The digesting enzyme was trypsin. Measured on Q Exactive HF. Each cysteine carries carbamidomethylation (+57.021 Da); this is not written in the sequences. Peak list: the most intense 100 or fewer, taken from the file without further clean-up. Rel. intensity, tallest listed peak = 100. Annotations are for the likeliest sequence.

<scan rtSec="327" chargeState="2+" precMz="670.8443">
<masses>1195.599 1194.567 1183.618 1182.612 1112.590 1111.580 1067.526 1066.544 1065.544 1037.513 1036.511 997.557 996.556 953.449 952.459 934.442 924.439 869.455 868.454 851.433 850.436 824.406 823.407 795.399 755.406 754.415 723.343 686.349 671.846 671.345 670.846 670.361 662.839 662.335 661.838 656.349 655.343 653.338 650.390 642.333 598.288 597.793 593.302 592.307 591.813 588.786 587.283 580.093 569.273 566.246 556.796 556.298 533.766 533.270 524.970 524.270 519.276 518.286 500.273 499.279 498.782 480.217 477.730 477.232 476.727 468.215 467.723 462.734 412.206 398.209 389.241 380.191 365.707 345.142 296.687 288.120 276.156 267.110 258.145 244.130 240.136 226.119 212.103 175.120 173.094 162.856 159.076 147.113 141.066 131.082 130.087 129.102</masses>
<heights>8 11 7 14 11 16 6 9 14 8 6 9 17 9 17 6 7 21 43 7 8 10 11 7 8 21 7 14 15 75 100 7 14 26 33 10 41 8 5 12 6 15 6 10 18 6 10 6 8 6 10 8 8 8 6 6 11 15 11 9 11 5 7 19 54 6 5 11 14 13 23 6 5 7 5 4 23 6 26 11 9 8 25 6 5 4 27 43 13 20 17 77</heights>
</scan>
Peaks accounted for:
147.113: y1 +K
276.156: y2 +E
389.241: y3 +L
518.286: y4 +E
655.343: y5 +H
754.415: y6 +V
868.454: y7 +N
996.556: y8 +K
498.782: y8^2
1111.580: y9 +D
556.298: y9^2
1182.612: y10 +A
591.813: y10^2
642.333: y11^2 +T
159.076: b2 +GT
345.142: b4 +AD
587.283: b6 +KN
686.349: b7 +V
823.407: b8 +H
412.206: b8^2
952.459: b9 +E
476.727: b9^2
1065.544: b10 +L
533.270: b10^2
1194.567: b11 +E
597.793: b11^2
129.102: y1-H2O
130.087: y1-NH3
258.145: y2-H2O
500.273: y4-H2O
850.436: y7-H2O
141.066: b2-H2O
212.103: b3-H2O
569.273: b6-H2O
934.442: b9-H2O
467.723: b9-H2O^2
468.215: b9-NH3^2
524.270: b10-H2O^2
588.786: b11-H2O^2
131.082: a2
661.838: parent-H2O^2
670.846: parent^2
173.094: TA internal
244.130: DK internal
267.110: HE internal
288.120: TAD internal
477.232: b9^2+i
477.730: b9^2+2i
499.279: y8^2+i
556.796: y9^2+i
656.349: y5+i
662.335: parent-H2O^2+i
662.839: parent-H2O^2+2i
671.345: parent^2+i
671.846: parent^2+2i
824.406: b8+i
851.433: y7-H2O+i
869.455: y7+i
997.557: y8+i
1066.544: b10+i
1112.590: y9+i
1183.618: y10+i
What it could be:
* GTADKNVHELEK, 99%
Mods: none
Chemical formula: C56H93N17O21
Calculated mass: 1339.6732 Da
Intensity explained: 84%
Bond coverage: 11 of 11
Measured neutral mass: 1339.674 Da
Residues the ladder does not order: none